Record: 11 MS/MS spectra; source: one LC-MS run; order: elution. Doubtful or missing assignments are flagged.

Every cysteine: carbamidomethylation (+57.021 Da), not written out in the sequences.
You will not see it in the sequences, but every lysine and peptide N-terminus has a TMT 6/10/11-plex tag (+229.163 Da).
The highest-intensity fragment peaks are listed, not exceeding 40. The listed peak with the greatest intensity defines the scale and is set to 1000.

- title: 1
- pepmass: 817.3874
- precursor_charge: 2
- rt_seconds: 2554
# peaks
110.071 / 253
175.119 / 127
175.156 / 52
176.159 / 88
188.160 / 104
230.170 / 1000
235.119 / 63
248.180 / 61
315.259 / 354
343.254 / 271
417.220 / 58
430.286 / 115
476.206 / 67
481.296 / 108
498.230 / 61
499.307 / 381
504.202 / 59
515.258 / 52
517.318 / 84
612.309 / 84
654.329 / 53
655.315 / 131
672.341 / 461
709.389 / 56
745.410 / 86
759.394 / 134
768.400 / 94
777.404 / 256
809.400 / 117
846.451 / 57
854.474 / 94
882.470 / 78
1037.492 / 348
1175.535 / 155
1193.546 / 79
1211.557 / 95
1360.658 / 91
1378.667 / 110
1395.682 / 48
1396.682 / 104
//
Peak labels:
110.071 immonium H
175.119 y1
230.170 cleaved tag
235.119 HP internal
315.259 a1
343.254 b1
417.220 y4
430.286 b2
498.230 PSAGGQ internal
499.307 b3-H3PO4
654.329 y7-H2O
655.315 y7-NH3
672.341 y7
768.400 prec-H3PO4++
809.400 y8
1037.492 y10
1193.546 y12-H3PO4
Best candidate: ISS[Phospho]PMHPSAGGQR (prob. 0.98)
Mods: phosphorylation on S3
Precursor neutral mass: 1632.760 Da

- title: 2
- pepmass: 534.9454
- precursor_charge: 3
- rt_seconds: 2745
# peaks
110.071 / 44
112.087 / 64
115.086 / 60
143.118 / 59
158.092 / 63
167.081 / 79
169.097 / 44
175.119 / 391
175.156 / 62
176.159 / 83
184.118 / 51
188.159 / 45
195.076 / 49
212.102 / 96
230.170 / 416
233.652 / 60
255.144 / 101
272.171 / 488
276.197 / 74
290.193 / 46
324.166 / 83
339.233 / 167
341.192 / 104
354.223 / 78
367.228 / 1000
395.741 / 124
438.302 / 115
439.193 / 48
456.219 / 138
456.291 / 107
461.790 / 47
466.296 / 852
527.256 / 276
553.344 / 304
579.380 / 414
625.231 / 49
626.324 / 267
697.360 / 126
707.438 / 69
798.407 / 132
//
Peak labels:
110.071 immonium H
112.087 immonium R-NH3
158.092 y1-NH3
175.119 y1
184.118 b1++
230.170 cleaved tag
233.652 b2++
255.144 y2-NH3
272.171 y2
290.193 b3++
339.233 a1
341.192 y3-H3PO4
354.223 b4++
367.228 b1
395.741 b5-H2O++
438.302 a2
456.219 y4-H3PO4
466.296 b2
527.256 y5-H3PO4
579.380 b3
625.231 y5
626.324 y6-H3PO4
697.360 y7-H3PO4
707.438 b4
798.407 y8-H3PO4
Best candidate: HVLQTAVADS[Phospho]PR (prob. 0.99)
Mods: phosphorylation on S10
Precursor neutral mass: 1601.814 Da

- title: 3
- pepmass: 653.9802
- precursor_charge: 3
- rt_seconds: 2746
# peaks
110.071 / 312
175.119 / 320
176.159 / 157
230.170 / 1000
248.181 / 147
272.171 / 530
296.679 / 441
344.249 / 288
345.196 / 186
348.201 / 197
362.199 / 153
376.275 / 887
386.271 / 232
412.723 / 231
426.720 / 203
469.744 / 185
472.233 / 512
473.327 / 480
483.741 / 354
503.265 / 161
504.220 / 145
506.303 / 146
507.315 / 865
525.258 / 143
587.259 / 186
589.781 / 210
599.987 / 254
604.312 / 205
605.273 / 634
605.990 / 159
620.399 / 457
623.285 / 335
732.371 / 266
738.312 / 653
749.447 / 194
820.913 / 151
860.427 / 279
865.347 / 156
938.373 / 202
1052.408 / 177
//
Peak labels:
110.071 immonium H
230.170 cleaved tag
296.679 b3-H3PO4++
362.199 b4-H3PO4++
376.275 y1
386.271 b1
426.720 b5-H3PO4++
483.741 b6-H3PO4++
506.303 b2-NH3
507.315 y2
620.399 y3
749.447 y4
Best candidate: RHS[Phospho]MENM[Oxidation]ELMK (prob. 0.99)
Mods: phosphorylation on S3 and oxidation on M7
Precursor neutral mass: 1958.919 Da

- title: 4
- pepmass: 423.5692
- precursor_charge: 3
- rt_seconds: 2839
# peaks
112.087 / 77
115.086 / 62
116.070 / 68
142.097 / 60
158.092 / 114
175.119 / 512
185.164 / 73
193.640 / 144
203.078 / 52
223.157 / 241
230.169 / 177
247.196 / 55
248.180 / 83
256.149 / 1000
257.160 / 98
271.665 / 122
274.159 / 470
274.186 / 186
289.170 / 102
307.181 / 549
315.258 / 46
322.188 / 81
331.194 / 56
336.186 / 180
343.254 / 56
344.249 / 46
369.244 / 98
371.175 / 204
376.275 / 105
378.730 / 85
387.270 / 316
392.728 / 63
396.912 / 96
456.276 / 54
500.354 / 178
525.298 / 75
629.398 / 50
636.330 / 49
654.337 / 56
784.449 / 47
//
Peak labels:
112.087 immonium R-NH3
158.092 y1-NH3
175.119 y1
193.640 b1++
230.169 cleaved tag
257.160 y2-NH3
271.665 b3-H3PO4++
274.186 y2
336.186 b4-H3PO4++
387.270 y3
392.728 b5-H3PO4++
456.276 b2-NH3
500.354 y4
629.398 y5
784.449 b5-H3PO4
Best candidate: RSS[Phospho]ELLVR (prob. 0.90); RS[Phospho]SELLVR (prob. 0.10)
The peaks do not settle the modification site.
Mods: phosphorylation on S3
Precursor neutral mass: 1267.686 Da

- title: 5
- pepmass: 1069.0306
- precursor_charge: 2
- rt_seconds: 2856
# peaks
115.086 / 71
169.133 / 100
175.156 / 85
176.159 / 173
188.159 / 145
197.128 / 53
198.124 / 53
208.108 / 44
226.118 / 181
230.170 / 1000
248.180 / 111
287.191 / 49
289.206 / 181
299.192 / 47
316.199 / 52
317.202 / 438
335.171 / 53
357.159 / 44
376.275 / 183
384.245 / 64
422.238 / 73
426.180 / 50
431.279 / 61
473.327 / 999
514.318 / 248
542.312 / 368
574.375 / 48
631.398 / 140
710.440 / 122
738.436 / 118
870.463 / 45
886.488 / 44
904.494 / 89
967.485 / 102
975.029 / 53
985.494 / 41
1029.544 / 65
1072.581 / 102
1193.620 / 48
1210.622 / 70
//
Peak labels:
169.133 PV-CO internal
197.128 PV internal
198.124 PQ-CO internal
226.118 PQ internal
230.170 cleaved tag
289.206 a1
317.202 b1
357.159 PVC internal
376.275 y1
422.238 PQPV internal
473.327 y2
514.318 a3
542.312 b3
574.375 y3
631.398 y4
710.440 a5
738.436 b5
886.488 y7-H2O
904.494 y7
967.485 b7-H3PO4
1072.581 y9
Best candidate: SPQPVCS[Phospho]PAGSEGTPK (prob. 0.85)
Mods: phosphorylation on S7
Precursor neutral mass: 2136.047 Da

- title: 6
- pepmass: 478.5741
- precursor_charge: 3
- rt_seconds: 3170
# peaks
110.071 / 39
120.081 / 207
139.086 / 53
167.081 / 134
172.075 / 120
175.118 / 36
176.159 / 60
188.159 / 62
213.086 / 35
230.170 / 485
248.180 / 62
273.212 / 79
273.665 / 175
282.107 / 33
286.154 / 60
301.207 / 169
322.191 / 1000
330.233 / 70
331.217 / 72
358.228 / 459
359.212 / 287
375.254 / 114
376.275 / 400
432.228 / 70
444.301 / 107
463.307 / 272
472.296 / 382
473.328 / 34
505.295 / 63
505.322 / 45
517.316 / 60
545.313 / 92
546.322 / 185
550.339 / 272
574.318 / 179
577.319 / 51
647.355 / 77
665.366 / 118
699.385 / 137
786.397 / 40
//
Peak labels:
120.081 immonium F
230.170 cleaved tag
273.212 a1
301.207 b1
330.233 a2
358.228 b2
376.275 y1
463.307 y2
505.295 b3
550.339 y3
574.318 b4-H3PO4
647.355 y4-H2O
665.366 y4
786.397 b6-H3PO4
Best candidate: AGFS[Phospho]PDSSK (prob. 0.99)
Mods: phosphorylation on S4
Precursor neutral mass: 1432.700 Da

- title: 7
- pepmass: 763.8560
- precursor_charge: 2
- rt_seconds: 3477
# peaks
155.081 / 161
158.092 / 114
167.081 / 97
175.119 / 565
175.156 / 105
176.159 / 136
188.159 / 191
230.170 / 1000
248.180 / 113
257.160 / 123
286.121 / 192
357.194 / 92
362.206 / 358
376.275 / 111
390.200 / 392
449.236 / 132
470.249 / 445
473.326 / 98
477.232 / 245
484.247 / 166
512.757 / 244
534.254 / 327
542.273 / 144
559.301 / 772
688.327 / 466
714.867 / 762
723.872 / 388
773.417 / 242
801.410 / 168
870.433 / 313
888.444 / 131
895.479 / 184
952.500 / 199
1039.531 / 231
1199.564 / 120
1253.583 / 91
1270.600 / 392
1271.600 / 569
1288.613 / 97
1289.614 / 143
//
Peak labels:
155.081 GP internal
158.092 y1-NH3
175.119 y1
230.170 cleaved tag
257.160 y2-NH3
286.121 PGM internal
362.206 a1
390.200 b1
449.236 a2
477.232 b2
534.254 b3
542.273 y5-NH3
559.301 y5
688.327 b5
714.867 prec-H3PO4++
773.417 a6
801.410 b6
870.433 b7-H3PO4
895.479 y9-H3PO4
952.500 y10-H3PO4
1039.531 y11-H3PO4
Best candidate: CSGPGLS[Phospho]PGMVR (prob. 0.99)
Mods: phosphorylation on S7
Precursor neutral mass: 1525.697 Da

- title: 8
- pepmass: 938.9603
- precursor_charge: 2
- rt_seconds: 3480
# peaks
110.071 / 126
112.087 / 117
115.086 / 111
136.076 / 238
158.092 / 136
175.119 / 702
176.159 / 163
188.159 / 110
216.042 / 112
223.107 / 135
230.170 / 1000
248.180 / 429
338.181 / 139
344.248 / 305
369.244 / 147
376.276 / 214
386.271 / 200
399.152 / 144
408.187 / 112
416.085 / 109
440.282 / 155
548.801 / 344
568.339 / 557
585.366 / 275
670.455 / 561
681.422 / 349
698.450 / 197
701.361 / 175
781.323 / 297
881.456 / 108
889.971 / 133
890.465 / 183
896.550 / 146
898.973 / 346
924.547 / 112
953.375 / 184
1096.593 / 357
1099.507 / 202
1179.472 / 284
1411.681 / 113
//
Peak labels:
112.087 immonium R-NH3
136.076 immonium Y
158.092 y1-NH3
175.119 y1
216.042 immonium Y(ph)
230.170 cleaved tag
338.181 y2
386.271 b1
399.152 PEGD internal
408.187 y3-NH3
416.085 GDY[Phospho] internal
440.282 b2-NH3
548.801 b8++
568.339 b3-NH3
585.366 b3
670.455 a4
681.422 b4-NH3
698.450 b4
781.323 y5
889.971 prec-H3PO4++
890.465 prec-H3PO4++ isotope
896.550 a6
924.547 b6
953.375 y7
1096.593 b8
1179.472 y9
Best candidate: RAQIPEGDY[Phospho]LSYR (prob. 0.99)
Mods: phosphorylation on Y9
Precursor neutral mass: 1875.906 Da

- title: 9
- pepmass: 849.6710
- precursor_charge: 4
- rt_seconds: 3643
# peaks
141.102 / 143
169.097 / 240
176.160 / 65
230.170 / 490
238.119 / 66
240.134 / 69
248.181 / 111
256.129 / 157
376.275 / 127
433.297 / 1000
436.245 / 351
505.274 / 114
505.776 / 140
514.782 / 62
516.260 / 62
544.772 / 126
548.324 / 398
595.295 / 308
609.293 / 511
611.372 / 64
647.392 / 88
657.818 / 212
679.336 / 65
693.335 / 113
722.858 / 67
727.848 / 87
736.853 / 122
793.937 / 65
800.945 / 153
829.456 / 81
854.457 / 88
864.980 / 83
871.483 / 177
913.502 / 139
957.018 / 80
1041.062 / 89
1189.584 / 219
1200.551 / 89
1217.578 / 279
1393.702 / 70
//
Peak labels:
141.102 PA-CO internal
169.097 PA internal
230.170 cleaved tag
238.119 PAS-H2O internal
240.134 PAA internal
256.129 PAS internal
376.275 y1
433.297 y2
436.245 b5++
516.260 b6++
544.772 b7++
548.324 y3
609.293 b8++
611.372 b3-NH3
647.392 y4
657.818 b9++
693.335 b10++
727.848 b11-H2O++
736.853 b11++
793.937 y13-H3PO4++
829.456 y14-H3PO4++
854.457 b5-NH3
864.980 y15-H3PO4++
871.483 b5
913.502 y16-H3PO4++
957.018 y17-H3PO4++
1041.062 y19-H3PO4++
1189.584 a8
1200.551 b8-NH3
1217.578 b8
Best candidate: LREQDCGEPASPAASIS[Phospho]RLSGEQVDGK (prob. 0.35); LREQDCGEPASPAASISRLS[Phospho]GEQVDGK (prob. 0.30); LREQDCGEPASPAAS[Phospho]ISRLSGEQVDGK (prob. 0.30)
The peaks do not settle the modification site.
Precursor neutral mass: 3394.655 Da

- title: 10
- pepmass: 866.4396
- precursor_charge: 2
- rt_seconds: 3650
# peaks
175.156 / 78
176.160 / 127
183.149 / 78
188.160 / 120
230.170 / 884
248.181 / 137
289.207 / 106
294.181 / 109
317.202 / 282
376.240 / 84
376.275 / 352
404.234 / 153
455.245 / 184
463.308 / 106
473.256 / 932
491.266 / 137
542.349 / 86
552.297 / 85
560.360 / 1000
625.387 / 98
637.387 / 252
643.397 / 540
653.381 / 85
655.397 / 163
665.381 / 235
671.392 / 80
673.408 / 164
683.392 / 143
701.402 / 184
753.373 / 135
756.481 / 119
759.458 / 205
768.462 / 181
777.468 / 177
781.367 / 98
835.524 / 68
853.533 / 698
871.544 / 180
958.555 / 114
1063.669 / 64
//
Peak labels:
230.170 cleaved tag
289.207 a1
317.202 b1
376.240 a2
376.275 y1
404.234 b2
463.308 y2
473.256 b3-H3PO4
542.349 y3-H2O
560.360 y3
643.397 y4-H3PO4
683.392 b5-H3PO4
753.373 a5
756.481 y5-H3PO4
781.367 b5
853.533 y6-H3PO4
1063.669 y8-H3PO4
Best candidate: SSS[Phospho]PIPLT[Phospho]PSK (prob. 0.99)
Mods: phosphorylation on S3 and phosphorylation on T8
Precursor neutral mass: 1730.865 Da

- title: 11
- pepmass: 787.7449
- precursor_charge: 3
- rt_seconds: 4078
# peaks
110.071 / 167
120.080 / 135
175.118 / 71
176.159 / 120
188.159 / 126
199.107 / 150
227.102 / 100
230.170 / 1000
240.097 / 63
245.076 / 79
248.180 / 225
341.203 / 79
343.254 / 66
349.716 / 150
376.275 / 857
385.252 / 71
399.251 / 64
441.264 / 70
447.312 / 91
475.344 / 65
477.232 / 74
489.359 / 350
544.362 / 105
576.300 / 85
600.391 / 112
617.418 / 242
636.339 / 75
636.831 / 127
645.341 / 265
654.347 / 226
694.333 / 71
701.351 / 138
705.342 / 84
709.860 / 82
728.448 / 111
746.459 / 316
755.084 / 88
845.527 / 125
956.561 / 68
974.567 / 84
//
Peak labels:
120.080 immonium F
230.170 cleaved tag
245.076 ED internal
349.716 b4-H3PO4++
376.275 y1
399.251 b5-H3PO4++
477.232 VTFE internal
489.359 y2
600.391 y3-NH3
617.418 y3
645.341 b9-H3PO4++
694.333 b9++
709.860 b10-H3PO4++
728.448 y4-H2O
746.459 y4
755.084 prec-H3PO4+++
845.527 y5
956.561 y6-H2O
974.567 y6
Best candidate: RRSS[Phospho]VTFEDEVEQIK (prob. 0.60); RRS[Phospho]SVTFEDEVEQIK (prob. 0.40)
The peaks do not settle the modification site.
Precursor neutral mass: 2360.213 Da

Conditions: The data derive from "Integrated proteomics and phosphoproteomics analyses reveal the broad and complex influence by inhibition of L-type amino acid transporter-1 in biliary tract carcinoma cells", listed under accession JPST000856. The origin of the sample is Homo sapiens. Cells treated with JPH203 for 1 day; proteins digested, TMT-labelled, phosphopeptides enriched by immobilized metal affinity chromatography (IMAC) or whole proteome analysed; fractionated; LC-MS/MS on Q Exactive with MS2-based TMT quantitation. The sample: strain: KKU-213; material: biliary tract cancer cells; extract: IMAC phosphopeptide enrichment. The peptides result from digestion with trypsin. The peptides were measured on Q Exactive.